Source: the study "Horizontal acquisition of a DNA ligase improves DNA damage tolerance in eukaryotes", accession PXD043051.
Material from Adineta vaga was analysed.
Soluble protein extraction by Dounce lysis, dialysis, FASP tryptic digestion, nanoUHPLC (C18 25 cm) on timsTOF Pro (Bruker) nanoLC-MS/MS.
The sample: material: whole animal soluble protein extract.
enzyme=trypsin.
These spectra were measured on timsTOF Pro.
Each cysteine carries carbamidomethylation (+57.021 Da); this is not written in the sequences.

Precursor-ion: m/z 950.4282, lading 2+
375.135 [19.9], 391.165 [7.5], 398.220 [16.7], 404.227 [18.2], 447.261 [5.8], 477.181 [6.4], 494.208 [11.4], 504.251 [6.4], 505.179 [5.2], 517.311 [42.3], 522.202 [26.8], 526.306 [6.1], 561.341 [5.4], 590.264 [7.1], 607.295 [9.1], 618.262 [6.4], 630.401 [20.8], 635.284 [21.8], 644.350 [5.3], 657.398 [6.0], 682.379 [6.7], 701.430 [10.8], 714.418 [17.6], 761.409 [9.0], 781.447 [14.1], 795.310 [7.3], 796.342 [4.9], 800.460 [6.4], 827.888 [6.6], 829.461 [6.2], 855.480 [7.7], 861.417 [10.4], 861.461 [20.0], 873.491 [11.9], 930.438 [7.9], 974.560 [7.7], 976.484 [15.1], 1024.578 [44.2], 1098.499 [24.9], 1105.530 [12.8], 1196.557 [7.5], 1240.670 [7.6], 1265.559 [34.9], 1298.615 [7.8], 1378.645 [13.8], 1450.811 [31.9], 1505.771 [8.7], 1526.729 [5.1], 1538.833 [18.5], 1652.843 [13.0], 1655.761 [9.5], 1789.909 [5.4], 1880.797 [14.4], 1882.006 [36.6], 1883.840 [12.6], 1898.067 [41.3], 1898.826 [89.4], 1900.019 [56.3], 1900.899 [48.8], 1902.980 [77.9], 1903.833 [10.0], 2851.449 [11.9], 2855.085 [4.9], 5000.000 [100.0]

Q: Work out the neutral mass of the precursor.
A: 1898.842 Da; that is (m/z − 1.00728) times 2.

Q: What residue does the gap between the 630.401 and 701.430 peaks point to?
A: The spacing comes out at 71.029. That corresponds to alanine (A), residue mass 71.037.

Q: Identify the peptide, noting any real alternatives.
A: MNEFICEDCAILTQR
Certainty: 0.99

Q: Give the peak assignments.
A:
375.135,b3
404.227,y3
494.208,a4
505.179,b4-NH3
517.311,y4
522.202,b4
607.295,a5
618.262,b5-NH3
630.401,y5
635.284,b5
701.430,y6
795.310,b6
827.888,y13 2+
861.461,y7
976.484,y8
1105.530,y9
1265.559,y10
1378.645,y11

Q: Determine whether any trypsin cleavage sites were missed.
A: Missed sites: 0.